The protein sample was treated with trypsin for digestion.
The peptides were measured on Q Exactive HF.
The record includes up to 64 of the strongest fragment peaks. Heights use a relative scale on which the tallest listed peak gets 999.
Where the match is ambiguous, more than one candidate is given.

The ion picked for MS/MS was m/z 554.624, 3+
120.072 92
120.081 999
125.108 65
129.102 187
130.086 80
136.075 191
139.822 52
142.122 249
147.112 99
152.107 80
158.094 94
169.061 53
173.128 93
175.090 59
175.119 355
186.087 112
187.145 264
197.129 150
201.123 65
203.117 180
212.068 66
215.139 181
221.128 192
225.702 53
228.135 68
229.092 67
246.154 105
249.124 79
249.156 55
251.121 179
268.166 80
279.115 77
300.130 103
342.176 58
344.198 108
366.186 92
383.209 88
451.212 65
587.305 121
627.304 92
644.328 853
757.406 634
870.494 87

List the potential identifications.
LTFMANNLIGGFHAR [0.99]

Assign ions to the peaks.
120.081 is immonium F, 158.094 is y1-NH3, 175.119 is y1, 186.087 is int AN, 187.145 is a2, 197.129 is b2-H2O, 215.139 is b2, 221.128 is int TF-CO, 228.135 is int NL, 229.092 is int NN, 246.154 is y2, 249.124 is int TF, 251.121 is int FM-CO, 279.115 is int FM, 300.130 is int ANN, 342.176 is int NNL, 344.198 is b3-H2O, 366.186 is y3-NH3, 383.209 is y3, 587.305 is y5, 627.304 is y6-NH3, 644.328 is y6, 757.406 is y7, 870.494 is y8